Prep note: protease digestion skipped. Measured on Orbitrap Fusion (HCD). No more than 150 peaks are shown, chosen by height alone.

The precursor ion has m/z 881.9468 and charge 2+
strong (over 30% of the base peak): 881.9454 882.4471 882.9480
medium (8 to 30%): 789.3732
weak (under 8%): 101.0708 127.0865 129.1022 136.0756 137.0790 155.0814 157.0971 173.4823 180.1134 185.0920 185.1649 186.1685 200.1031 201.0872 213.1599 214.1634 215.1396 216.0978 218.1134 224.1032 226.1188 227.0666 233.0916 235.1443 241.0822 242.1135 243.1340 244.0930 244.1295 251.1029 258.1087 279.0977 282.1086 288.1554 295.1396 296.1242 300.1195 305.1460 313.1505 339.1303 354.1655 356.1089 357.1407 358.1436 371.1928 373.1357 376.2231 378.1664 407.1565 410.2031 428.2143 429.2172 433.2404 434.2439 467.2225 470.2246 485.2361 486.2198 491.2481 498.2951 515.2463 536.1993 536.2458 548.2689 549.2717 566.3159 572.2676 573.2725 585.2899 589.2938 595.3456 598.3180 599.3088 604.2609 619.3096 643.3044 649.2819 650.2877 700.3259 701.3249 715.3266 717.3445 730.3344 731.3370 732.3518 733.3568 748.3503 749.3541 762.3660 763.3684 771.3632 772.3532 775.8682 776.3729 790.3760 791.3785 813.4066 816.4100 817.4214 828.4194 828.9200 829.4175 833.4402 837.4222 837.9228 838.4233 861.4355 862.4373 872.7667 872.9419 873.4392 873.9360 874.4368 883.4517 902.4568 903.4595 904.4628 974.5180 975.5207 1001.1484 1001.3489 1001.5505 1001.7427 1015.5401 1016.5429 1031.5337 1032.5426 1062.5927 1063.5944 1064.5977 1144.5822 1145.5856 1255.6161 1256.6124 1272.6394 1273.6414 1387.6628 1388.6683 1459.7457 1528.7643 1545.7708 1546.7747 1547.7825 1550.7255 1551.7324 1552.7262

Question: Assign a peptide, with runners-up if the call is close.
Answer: LVYDQELLGPSDKSQA
Conf.: 99%

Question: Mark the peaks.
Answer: imm Q (101.0708), int GP-CO (127.0865), imm Y (136.0756), imm Y iso1 (137.0790), int GP (155.0814), int PS-CO (157.0971), int PS (185.0920), a2 (185.1649), a2 iso1 (186.1685), y2-H2O (200.1031), y2-NH3 (201.0872), b2 (213.1599), b2 iso1 (214.1634), int EL-CO (215.1396), int SQ (216.0978), y2 (218.1134), int GPS-H2O (224.1032), int GPS (242.1135), int EL (243.1340), int DQ (244.0930), int DK (244.1295), int YD-CO (251.1029), int QE (258.1087), int YD (279.0977), int PSD-H2O (282.1086), int PSD (300.1195), y3 (305.1460), int GPSD (357.1407), int GPSD iso1 (358.1436), int QEL (371.1928), int DQE (373.1357), b3 (376.2231), int VYD (378.1664), int YDQ (407.1565), int PSDK (428.2143), int PSDK iso1 (429.2172), y4 (433.2404), y4 iso1 (434.2439), int DQEL (486.2198), b4 (491.2481), int PSDKS (515.2463), int YDQE (536.1993), y5 (548.2689), y5 iso1 (549.2717), b5 (619.3096), int PSDKSQ (643.3044), y7-NH3 (715.3266), b6-H2O (730.3344), y7 (732.3518), y7 iso1 (733.3568), b6 (748.3503), b6 iso1 (749.3541), y8-H2O (771.3632), y8-NH3 (772.3532), y14++ (775.8682), y14++ iso1 (776.3729), y8 (789.3732), y8 iso1 (790.3760), y8 iso2 (791.3785), b15-H2O++ (828.4194), b15-H2O++ iso1 (828.9200), b15-H2O++ iso2 (829.4175), a7 (833.4402), b15++ (837.4222), b15++ iso1 (837.9228), b15++ iso2 (838.4233), b7 (861.4355), b7 iso1 (862.4373), p-H2O++ (872.9419), p-NH3++ (873.4392), p-NH3++ iso1 (873.9360), p-NH3++ iso2 (874.4368), p++ (881.9454), y9 (902.4568), y9 iso1 (903.4595), y9 iso2 (904.4628), b8 (974.5180), b8 iso1 (975.5207), y10 (1015.5401), y10 iso1 (1016.5429), b9 (1031.5337), b9 iso1 (1032.5426), y11 (1144.5822), y11 iso1 (1145.5856), y12-NH3 (1255.6161), y12-NH3 iso1 (1256.6124), y12 (1272.6394), y12 iso1 (1273.6414), y13 (1387.6628), y13 iso1 (1388.6683), b14-NH3 (1528.7643), b14 (1545.7708), b14 iso1 (1546.7747), b14 iso2 (1547.7825), y14 (1550.7255), y14 iso1 (1551.7324), y14 iso2 (1552.7262)

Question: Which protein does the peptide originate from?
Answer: MICOS complex subunit MIC13 (MICOS13, Q5XKP0), residues 24 to 39.